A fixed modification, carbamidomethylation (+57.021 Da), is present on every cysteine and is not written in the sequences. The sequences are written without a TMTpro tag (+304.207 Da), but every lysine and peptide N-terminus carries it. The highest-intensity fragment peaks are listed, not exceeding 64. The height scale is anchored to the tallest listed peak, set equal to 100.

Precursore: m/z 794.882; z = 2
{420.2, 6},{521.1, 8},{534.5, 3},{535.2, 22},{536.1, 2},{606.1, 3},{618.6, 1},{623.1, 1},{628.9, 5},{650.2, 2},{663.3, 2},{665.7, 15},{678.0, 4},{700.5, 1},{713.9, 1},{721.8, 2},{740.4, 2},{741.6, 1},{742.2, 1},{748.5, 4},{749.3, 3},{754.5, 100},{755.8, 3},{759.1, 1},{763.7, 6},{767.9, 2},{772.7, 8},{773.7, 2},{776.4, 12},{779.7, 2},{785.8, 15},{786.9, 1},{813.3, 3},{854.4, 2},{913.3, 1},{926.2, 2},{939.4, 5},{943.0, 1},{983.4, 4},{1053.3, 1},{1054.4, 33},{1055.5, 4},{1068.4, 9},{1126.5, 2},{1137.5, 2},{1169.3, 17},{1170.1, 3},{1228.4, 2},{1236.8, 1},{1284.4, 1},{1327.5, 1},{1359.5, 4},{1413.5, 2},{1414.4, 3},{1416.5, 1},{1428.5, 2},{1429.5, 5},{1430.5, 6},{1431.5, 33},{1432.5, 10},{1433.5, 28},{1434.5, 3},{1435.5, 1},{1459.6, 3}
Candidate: DDAGLYECVSR
Reliability: very high
Mods: only the fixed ones | Calculated mass: 1587.7524 Da | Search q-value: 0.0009 | Protein: Obscurin (OBSCN, Q5VST9)
Peak annotations: y4+ = 521.1 | y5+ = 650.2 | y6+ = 813.3 | y8+ = 983.4 | y9+ = 1054.4 | y10+ = 1169.3 | b1+ = 420.2 | b2+ = 535.2 | b3+ = 606.1 | b4+ = 663.3 | b5+ = 776.4 | b6+ = 939.4 | b7+ = 1068.4 | b8+ = 1228.4 | b9+ = 1327.5 | p-H2O++ = 785.8 | b2+ isotope = 536.1 | y9+ isotope = 1055.5 | y10+ isotope = 1170.1

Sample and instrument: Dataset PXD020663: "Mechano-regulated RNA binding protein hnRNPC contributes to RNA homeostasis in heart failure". Source organism: Homo sapiens. The protein sample was treated with trypsin for digestion. The measurements used Orbitrap Fusion Lumos as the mass spectrometer and CID for fragmentation. MS2 resolution: low (0.5 m/z tolerance).